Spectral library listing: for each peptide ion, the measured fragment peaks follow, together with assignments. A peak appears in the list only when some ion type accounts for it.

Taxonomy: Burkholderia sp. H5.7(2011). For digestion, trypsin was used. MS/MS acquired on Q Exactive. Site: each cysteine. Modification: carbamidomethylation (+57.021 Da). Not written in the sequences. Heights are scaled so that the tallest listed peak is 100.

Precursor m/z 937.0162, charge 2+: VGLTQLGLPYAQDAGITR
1374.748, 14 y13
1261.646, 43 y12
1204.618, 10 y11
1091.547, 100 y10
994.499, 3 y9
831.427, 4 y8
764.464, 2 b8-H2O
760.409, 3 y7
651.383, 3 b7-H2O
594.360, 3 b6-H2O
517.308, 12 y5
499.292, 3 b5
481.277, 2 b5-H2O
400.219, 3 int(GLTQ)
353.219, 3 b4-H2O
230.113, 4 int(TQ)
175.119, 8 y1
Match confidence: near certain